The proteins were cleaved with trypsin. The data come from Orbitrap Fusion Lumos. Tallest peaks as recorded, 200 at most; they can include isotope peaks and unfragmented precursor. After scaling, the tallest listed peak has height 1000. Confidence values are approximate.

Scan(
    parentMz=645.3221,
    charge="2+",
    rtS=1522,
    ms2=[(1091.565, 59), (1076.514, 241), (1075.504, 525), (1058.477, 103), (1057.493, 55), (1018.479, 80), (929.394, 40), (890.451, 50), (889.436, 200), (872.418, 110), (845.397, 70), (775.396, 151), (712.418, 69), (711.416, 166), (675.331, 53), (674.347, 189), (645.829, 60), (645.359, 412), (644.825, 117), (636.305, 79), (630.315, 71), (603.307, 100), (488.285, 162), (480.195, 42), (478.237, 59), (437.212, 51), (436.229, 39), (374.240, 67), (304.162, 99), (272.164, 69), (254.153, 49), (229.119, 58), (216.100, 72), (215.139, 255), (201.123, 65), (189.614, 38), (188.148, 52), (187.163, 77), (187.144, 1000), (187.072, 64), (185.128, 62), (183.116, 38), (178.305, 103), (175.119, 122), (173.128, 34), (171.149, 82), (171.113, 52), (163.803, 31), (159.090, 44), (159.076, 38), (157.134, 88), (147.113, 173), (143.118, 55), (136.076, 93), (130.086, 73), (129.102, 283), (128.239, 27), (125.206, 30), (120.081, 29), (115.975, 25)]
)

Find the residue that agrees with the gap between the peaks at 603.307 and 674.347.
A residue mass of 71.037, that of alanine (A), matches the observed gap of 71.040.

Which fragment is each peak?
147.11 (y1), 374.24 (y4), 488.29 (y5), 603.31 (y6), 674.35 (y7), 775.40 (y8), 889.44 (y9), 1018.48 (y10), 1075.50 (y11), 215.14 (b2), 272.16 (b3), 129.10 (y1-H2O), 130.09 (y1-NH3), 872.42 (y9-NH3), 1057.49 (y11-H2O), 1058.48 (y11-NH3), 254.15 (b3-H2O), 187.14 (a2), 143.12 (int(LG-CO)), 159.08 (int(GE-CO)), 171.11 (int(LG)), 187.07 (int(GE)), 188.15 (a2 13C), 1076.51 (y11 13C)

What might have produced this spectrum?
TLGENTADNGGLK (99%)